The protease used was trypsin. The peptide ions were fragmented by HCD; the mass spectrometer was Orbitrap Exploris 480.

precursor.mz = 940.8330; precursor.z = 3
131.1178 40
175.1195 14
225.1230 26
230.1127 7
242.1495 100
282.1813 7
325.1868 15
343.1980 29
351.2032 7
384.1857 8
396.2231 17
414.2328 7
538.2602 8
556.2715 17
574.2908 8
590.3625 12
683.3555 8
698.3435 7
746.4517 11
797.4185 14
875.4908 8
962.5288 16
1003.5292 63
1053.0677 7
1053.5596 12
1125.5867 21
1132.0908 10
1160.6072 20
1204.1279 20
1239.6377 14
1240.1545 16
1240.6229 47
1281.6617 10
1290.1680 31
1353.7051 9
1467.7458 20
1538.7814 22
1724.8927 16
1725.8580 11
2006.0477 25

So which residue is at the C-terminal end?
Arginine, written R.

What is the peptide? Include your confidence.
IQTASGGTVPLASVANIDYSEGVSSIKR, probability 0.99

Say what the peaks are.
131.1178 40 n/a
175.1195 14 y1
225.1230 26 b2-NH3
230.1127 7 QT internal
242.1495 100 b2
282.1813 7 PLA internal
325.1868 15 b3-H2O
343.1980 29 b3
351.2032 7 n/a
384.1857 8 n/a
396.2231 17 b4-H2O
414.2328 7 b4
538.2602 8 n/a
556.2715 17 n/a
574.2908 8 n/a
590.3625 12 y5
683.3555 8 n/a
698.3435 7 b8-H2O
746.4517 11 y7
797.4185 14 b9-H2O
875.4908 8 y8
962.5288 16 y9
1003.5292 63 y19(2+)
1053.0677 7 y20(2+)
1053.5596 12 n/a
1125.5867 21 y10
1132.0908 10 y22(2+)
1160.6072 20 y23(2+)
1204.1279 20 y24(2+)
1239.6377 14 y25(2+)
1240.1545 16 n/a
1240.6229 47 y11
1281.6617 10 y26-NH3(2+)
1290.1680 31 y26(2+)
1353.7051 9 y12
1467.7458 20 y13
1538.7814 22 y14
1724.8927 16 y16
1725.8580 11 n/a
2006.0477 25 y19

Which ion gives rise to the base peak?
m/z 242.1495 represents b2, namely the first 2 residues (IQ), charge 1+.

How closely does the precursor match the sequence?
The m/z calculates to 940.8294, so the error is +3.8 ppm.

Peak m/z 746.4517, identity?
mz=746.4517; ion=y7; description=the last 7 residues (GVSSIKR), charge 1+

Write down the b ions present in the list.
b2, b3 and b4.